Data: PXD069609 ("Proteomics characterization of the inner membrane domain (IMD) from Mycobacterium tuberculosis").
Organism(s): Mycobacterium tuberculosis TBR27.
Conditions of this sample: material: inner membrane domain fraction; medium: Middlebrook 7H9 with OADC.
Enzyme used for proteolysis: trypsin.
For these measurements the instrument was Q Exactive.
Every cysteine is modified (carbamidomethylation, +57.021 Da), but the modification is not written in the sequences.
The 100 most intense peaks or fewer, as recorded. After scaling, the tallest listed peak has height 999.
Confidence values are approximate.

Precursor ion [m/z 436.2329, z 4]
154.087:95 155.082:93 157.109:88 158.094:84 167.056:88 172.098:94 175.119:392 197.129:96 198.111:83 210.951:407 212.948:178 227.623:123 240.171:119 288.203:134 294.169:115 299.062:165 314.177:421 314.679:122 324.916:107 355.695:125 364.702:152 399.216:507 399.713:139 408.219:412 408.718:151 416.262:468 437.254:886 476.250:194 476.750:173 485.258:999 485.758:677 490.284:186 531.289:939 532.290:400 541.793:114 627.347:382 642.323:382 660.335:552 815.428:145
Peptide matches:
#1 RHPVHTSPGLEDQIR | firm, 99%
Mods: none
Calculated monoisotopic mass: 1740.9020 Da
Share of listed intensity explained: 79%
Backbone bonds with an ion: 11 of 14
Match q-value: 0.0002
Species: Mycobacterium tuberculosis
Precursor neutral mass: 1740.902 Da
Peak identities:
- 155.082: int PG
- 157.109: y1-H2O
- 158.094: y1-NH3
- 175.119: y1
- 197.129: int PV
- 288.203: y2
- 294.169: b2
- 314.177: b5^2+
- 314.679: b5^2+ iso1
- 355.695: b6-H2O^2+
- 364.702: b6^2+
- 399.216: b7-H2O^2+
- 399.713: b7-H2O^2+ iso1
- 408.219: b7^2+
- 408.718: b7^2+ iso1
- 416.262: y3
- 476.250: b9-H2O^2+
- 476.750: b9-H2O^2+ iso1
- 485.258: b9^2+
- 485.758: b9^2+ iso1
- 490.284: b4
- 531.289: y4
- 532.290: y4 iso1
- 541.793: b10^2+
- 627.347: b5
- 642.323: y5-H2O
- 660.335: y5
- 815.428: b7